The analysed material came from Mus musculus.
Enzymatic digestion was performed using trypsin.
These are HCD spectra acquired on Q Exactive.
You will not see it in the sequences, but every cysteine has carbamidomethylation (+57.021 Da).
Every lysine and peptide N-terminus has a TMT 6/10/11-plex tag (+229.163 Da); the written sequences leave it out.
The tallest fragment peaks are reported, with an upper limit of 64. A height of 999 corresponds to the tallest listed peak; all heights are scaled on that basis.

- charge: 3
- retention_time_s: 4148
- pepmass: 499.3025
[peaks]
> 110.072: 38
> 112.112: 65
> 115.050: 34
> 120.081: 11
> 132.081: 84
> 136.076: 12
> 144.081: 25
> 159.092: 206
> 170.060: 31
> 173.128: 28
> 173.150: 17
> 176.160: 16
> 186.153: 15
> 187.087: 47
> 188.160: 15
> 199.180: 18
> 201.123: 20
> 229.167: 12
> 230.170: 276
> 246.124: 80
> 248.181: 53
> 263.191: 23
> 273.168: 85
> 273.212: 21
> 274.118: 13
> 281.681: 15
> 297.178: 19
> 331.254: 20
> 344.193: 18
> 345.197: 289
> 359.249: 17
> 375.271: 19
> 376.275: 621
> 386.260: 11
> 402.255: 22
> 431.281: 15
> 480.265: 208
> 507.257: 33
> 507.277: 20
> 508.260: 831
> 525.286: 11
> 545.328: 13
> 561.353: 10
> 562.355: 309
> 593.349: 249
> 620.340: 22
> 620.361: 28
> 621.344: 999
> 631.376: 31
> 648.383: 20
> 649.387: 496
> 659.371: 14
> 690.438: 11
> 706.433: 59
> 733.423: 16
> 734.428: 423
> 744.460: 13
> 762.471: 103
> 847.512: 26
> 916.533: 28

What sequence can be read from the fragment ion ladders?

Precursor neutral mass is 1494.886 Da (m/z 499.3025, charge state 3+).

y-ion series, C-terminus onward, starting at 19.018 (water plus a proton):
y1 376.275: +357.257 = K(+229.16)
y2 562.355: +186.080 = W
y3 649.387: +87.032 = S
y4 762.471: +113.084 = L/I
Step from the final y ion to the whole peptide (MH+): 733.42 = a stretch that the mass alone does not identify

b ions read from the N-terminal end; the starting point is a proton (1.007):
b1 345.197: +344.190 = D with the terminal +229.16
b2 508.260: +163.063 = Y
b3 621.344: +113.084 = L/I
b4 734.428: +113.084 = L/I
b5 847.512: +113.084 = L/I
(MH+ - H2O) less the final b ion: 630.37 = a stretch that the mass alone does not identify

The matching peptide is DYIIISWK; 1494.885 Da is its calculated mass. The ladders do not distinguish L from I.

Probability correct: 99%
Peak identities: b_3 at 621.344, b_2 at 508.260, y_1 at 376.275, y_3 at 649.387, b_4 at 734.428, y_2 at 562.355, b_1 at 345.197, intact tag at 230.170, a_3 at 593.349, a_2 at 480.265, W immonium at 159.092, y_4 at 762.471, y_2-NH3^2+ at 273.168, SW-CO internal at 246.124, a_4 at 706.433, y_3-H2O at 631.376, b_6-H2O at 916.533, IS-CO internal at 173.128, b_5 at 847.512, IS internal at 201.123, y_1-NH3 at 359.249, y_2^2+ at 281.681, y_4-H2O at 744.460, SW internal at 274.118, y_2-NH3 at 545.328, Y immonium at 136.076